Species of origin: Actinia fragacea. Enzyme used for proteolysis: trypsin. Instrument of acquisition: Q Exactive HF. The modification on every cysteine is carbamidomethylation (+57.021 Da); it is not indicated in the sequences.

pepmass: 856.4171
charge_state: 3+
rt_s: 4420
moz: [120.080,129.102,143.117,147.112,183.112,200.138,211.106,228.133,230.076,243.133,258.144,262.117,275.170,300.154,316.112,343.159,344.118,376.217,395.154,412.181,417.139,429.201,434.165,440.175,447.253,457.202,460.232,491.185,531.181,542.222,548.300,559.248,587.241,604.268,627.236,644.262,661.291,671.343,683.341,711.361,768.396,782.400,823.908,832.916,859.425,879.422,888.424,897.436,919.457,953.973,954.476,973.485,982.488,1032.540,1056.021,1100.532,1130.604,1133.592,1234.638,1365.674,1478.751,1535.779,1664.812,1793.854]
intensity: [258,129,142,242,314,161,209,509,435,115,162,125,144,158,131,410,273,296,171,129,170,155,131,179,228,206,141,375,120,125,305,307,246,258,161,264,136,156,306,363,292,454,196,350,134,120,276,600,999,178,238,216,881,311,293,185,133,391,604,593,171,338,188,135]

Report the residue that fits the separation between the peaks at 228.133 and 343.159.
Here the gap is 115.026, a match for aspartate (D) with its residue mass of 115.027.

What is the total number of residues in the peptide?
23 residues in total.

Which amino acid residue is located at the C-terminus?
Lysine, i.e. K.

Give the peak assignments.
120.080 -> imm(F), 129.102 -> y1-H2O+, 147.112 -> y1+, 200.138 -> a2+, 211.106 -> b2-NH3+, 228.133 -> b2+, 230.076 -> int(ND), 243.133 -> int(IE), 258.144 -> y2-NH3+, 262.117 -> int(NF), 275.170 -> y2+, 300.154 -> int(GIE), 316.112 -> int(EEG), 343.159 -> b3+, 344.118 -> int(NDN), 376.217 -> y3+, 434.165 -> int(DNFG), 440.175 -> b4-NH3+, 447.253 -> y4+, 457.202 -> b4+, 460.232 -> y8++, 491.185 -> int(NDNF), 548.300 -> y5+, 587.241 -> b5-NH3+, 604.268 -> b5+, 644.262 -> b6-NH3+, 661.291 -> b6+, 683.341 -> y12++, 711.361 -> y6+, 768.396 -> y14++, 782.400 -> y7+, 823.908 -> y15-H2O++, 832.916 -> y15++, 888.424 -> y16-H2O++, 897.436 -> y16++, 919.457 -> y8+, 953.973 -> y17++, 954.476 -> y17++ iso1, 973.485 -> y18-H2O++, 982.488 -> y18++, 1032.540 -> y9+, 1056.021 -> y19++, 1133.592 -> y10+, 1234.638 -> y11+, 1365.674 -> y12+, 1478.751 -> y13+, 1535.779 -> y14+, 1664.812 -> y15+, 1793.854 -> y16+

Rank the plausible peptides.
INDNFGIEEGLMTTIHAYTATQK [firm]

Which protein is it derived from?
Glyceraldehyde-3-phosphate dehydrogenase (LOC116300146, A0A6P8I9T7, Actinia tenebrosa), residues 163 to 185.

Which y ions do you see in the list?
y1, y2, y3, y4, y5, y6, y7, y8, y9, y10, y11, y12, y13, y14, y15, y16, y17, y18 and y19.

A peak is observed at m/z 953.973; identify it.
m/z 953.973 is identified as y17++, representing the last 17 residues (IEEGLMTTIHAYTATQK), charge 2+.